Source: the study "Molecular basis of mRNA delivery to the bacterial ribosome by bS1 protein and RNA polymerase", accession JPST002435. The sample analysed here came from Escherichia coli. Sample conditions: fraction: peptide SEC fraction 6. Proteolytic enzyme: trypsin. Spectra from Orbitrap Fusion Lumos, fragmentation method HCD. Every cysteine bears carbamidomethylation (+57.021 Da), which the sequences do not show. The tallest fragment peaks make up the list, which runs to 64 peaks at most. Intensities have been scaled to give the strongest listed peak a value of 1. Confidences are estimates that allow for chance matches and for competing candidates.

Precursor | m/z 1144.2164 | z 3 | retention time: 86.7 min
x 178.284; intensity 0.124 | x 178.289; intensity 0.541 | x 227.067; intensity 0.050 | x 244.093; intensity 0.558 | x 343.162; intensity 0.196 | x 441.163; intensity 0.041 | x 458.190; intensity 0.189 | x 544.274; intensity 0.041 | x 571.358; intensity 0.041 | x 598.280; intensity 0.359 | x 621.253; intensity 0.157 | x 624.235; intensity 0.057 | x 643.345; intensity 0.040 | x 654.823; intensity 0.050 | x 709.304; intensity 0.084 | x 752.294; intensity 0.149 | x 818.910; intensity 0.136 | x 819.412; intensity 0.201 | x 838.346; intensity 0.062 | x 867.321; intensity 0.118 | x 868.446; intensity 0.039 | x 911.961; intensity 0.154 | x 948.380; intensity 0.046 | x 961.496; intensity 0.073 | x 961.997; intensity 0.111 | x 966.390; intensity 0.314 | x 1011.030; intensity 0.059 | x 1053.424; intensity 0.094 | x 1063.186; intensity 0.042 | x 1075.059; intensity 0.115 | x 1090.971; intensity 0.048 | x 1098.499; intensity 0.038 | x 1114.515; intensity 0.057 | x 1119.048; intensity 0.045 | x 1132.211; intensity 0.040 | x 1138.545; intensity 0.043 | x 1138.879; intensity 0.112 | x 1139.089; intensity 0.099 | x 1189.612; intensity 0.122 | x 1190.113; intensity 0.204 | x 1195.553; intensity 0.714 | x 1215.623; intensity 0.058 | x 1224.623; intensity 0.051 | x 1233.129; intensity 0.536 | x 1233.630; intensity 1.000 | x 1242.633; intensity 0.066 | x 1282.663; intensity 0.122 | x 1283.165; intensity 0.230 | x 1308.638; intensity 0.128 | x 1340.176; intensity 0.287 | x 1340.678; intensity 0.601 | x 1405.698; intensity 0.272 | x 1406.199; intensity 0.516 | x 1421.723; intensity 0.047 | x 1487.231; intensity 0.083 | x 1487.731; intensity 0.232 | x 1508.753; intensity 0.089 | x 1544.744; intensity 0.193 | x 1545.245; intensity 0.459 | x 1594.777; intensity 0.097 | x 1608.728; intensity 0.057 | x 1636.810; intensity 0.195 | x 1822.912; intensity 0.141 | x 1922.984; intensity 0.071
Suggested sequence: DQVDYMDVSTQQVVSVGASLIPFLEHDD(-h2o)ANR, toss-up; else DQVDYMDVSTQQVVSVGASLIPFLEHD(-h2o)DANR, toss-up
Localization is not certain.
Taxon: Escherichia coli
Neutral mass: 3429.627 Da
Annotated peaks for the first candidate: b2-17 (227.067), b2 (244.093), b3 (343.162), b4-17 (441.163), b4 (458.190), y10^2 (598.280), b5 (621.253), y11^2 (654.823), y6 (709.304), b6 (752.294), y15^2 (818.910), y15^2 isotope (819.412), y7 (838.346), b7 (867.321), y16^2 (868.446), y17^2 (911.961), b8-18 (948.380), y18^2 (961.496), y18^2 isotope (961.997), b8 (966.390), y19^2 (1011.030), b9 (1053.424), y29^3 (1063.186), y20^2 (1075.059), y9 (1098.499), parent-17^3 (1138.545), parent-17^3 isotope (1138.879), y21^2 (1139.089), y22^2 (1189.612), y22^2 isotope (1190.113), y10 (1195.553), y23-17^2 (1224.623), y23^2 (1233.129), y23^2 isotope (1233.630), y24^2 (1282.663), y24^2 isotope (1283.165), y11 (1308.638), y25^2 (1340.176), y25^2 isotope (1340.678), y26^2 (1405.698), y26^2 isotope (1406.199), y12 (1421.723), y27^2 (1487.231), y27^2 isotope (1487.731), y13 (1508.753), y28^2 (1544.744), y28^2 isotope (1545.245), b14 (1608.728), y15 (1636.810), y17 (1822.912)